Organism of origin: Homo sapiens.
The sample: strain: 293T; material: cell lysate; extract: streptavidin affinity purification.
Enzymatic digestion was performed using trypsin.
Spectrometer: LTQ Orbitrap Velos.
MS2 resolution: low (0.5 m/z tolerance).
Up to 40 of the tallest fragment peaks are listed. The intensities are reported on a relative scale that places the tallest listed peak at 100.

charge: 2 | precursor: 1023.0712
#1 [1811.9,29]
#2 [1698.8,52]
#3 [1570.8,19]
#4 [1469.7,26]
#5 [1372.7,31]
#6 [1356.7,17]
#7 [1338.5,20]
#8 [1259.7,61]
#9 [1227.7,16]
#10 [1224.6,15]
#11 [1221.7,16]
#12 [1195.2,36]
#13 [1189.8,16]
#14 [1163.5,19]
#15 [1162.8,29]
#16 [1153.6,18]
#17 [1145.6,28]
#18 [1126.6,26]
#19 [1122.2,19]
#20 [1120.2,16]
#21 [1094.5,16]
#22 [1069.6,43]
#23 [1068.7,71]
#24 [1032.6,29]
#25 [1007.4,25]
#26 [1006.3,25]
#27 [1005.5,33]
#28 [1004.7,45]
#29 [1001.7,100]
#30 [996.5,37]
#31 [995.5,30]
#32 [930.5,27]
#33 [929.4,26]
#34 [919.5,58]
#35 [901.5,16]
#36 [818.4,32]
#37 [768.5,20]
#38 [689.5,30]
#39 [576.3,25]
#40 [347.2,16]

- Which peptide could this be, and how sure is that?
  TLTDELLNILTELTQLSK
Posterior probability: 0.99
Lower-ranked matches: -

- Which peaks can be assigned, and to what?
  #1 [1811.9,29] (b16+)
#2 [1698.8,52] (b15+)
#3 [1570.8,19] (b14+)
#4 [1469.7,26] (b13+)
#5 [1372.7,31] (y12+)
#6 [1356.7,17] (b12+)
#7 [1338.5,20] (unassigned)
#8 [1259.7,61] (y11+)
#9 [1227.7,16] (b11+)
#10 [1224.6,15] (unassigned)
#11 [1221.7,16] (unassigned)
#12 [1195.2,36] (unassigned)
#13 [1189.8,16] (unassigned)
#14 [1163.5,19] (unassigned)
#15 [1162.8,29] (unassigned)
#16 [1153.6,18] (unassigned)
#17 [1145.6,28] (y10+)
#18 [1126.6,26] (b10+)
#19 [1122.2,19] (unassigned)
#20 [1120.2,16] (unassigned)
#21 [1094.5,16] (unassigned)
#22 [1069.6,43] (unassigned)
#23 [1068.7,71] (unassigned)
#24 [1032.6,29] (y9+)
#25 [1007.4,25] (unassigned)
#26 [1006.3,25] (unassigned)
#27 [1005.5,33] (unassigned)
#28 [1004.7,45] (unassigned)
#29 [1001.7,100] (unassigned)
#30 [996.5,37] (b9-NH3+)
#31 [995.5,30] (b9-H2O+)
#32 [930.5,27] (unassigned)
#33 [929.4,26] (unassigned)
#34 [919.5,58] (y8+)
#35 [901.5,16] (y8-H2O+)
#36 [818.4,32] (y7+)
#37 [768.5,20] (b7-H2O+)
#38 [689.5,30] (y6+)
#39 [576.3,25] (y5+)
#40 [347.2,16] (y3+)

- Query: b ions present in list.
  b10, b11, b12, b13, b14, b15 and b16.

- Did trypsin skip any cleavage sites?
  No missed cleavages.

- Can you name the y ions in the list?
  y3, y5, y6, y7, y8, y9, y10, y11 and y12.

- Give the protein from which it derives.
  Acetyl-CoA carboxylase 1 (ACACA, Q13085), residues 1054 to 1071.